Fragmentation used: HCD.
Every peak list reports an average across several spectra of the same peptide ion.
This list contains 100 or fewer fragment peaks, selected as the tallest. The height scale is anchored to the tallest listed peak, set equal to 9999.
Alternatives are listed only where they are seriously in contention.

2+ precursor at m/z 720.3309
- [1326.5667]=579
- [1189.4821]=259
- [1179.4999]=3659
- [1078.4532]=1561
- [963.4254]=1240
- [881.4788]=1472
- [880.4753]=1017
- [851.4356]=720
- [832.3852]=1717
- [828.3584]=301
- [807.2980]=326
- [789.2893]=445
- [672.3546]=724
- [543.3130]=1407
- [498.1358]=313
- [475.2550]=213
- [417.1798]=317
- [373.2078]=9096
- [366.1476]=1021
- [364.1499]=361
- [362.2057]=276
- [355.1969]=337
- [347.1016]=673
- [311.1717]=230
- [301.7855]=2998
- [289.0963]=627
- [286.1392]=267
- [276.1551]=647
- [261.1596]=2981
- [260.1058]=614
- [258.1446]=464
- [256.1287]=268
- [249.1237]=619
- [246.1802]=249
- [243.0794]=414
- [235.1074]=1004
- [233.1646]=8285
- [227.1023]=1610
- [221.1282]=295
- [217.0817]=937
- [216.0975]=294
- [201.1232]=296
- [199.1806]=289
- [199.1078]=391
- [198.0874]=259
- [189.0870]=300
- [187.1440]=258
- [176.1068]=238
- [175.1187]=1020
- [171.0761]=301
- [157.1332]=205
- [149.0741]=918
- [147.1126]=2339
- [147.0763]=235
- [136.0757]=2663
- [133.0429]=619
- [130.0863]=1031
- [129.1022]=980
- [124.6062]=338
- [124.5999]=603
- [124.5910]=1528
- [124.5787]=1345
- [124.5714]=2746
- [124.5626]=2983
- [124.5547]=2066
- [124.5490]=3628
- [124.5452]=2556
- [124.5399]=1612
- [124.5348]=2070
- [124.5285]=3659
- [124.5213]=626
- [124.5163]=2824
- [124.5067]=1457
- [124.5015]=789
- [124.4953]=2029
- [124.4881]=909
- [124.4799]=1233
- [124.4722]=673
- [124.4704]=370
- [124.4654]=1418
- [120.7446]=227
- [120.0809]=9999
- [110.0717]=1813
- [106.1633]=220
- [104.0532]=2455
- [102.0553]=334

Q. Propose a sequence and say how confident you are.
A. LFTDMC(+57.02)EGLPEK
Confidence: very high
Close rivals: none close

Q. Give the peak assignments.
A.
  147.1126 y1
  276.1551 y2
  373.2078 y3
  543.3130 y5
  672.3546 y6
  832.3852 y7
  963.4254 y8
  1078.4532 y9
  1179.4999 y10
  1326.5667 y11
  261.1596 b2
  362.2057 b3
  129.1022 y1-18
  130.0863 y1-17
  258.1446 y2-18
  355.1969 y3-18
  233.1646 a2
  189.0870 internal TD-28
  199.1078 internal PE-28
  217.0817 internal TD
  221.1282 internal FT-28
  227.1023 internal PE
  249.1237 internal FT
  347.1016 internal C(+57.02)EG
  364.1499 internal FTD
  102.0553 immonium E
  104.0532 immonium M
  120.0809 immonium F
  133.0429 immonium C(cam)

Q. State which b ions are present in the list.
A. b2 and b3.